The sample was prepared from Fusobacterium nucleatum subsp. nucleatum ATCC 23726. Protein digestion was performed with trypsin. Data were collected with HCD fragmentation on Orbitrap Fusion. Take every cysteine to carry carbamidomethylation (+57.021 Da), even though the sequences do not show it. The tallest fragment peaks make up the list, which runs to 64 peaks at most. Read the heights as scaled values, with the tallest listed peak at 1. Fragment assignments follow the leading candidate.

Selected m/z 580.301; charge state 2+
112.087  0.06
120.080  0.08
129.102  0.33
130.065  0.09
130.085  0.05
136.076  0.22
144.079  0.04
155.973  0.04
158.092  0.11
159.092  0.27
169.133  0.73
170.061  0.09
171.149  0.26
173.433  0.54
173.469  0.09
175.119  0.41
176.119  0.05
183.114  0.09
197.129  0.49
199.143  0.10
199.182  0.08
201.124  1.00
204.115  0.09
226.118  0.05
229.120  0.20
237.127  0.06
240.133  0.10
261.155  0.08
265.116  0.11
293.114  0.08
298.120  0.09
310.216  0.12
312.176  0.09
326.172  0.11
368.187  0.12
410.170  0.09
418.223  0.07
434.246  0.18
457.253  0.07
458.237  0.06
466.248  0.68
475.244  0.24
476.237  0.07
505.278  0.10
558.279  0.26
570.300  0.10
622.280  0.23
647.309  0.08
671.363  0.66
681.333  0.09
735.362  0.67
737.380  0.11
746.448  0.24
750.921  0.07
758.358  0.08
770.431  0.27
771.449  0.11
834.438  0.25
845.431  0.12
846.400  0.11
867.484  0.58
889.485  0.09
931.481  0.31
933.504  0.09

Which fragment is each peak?
175.119: y1 +R, 312.176: y2 +H, 475.244: y3 +Y, 622.280: y4 +M[Oxidation], 735.362: y5 +L, 368.187: y5 2+, 834.438: y6 +V, 931.481: y7 +P, 466.248: y7 2+, 229.120: b2 +DL, 326.172: b3 +P, 158.092: y1-NH3, 558.279: y4-CH4SO, 671.363: y5-CH4SO, 770.431: y6-CH4SO, 867.484: y7-CH4SO, 434.246: y7-CH4SO 2+, 201.124: a2, 310.216: int LPV, 457.253: int PVLM[Oxidation], 112.087: imm R-NH3, 136.076: imm Y

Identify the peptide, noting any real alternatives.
{"DLPVLM[Oxidation]YHR": 0.98}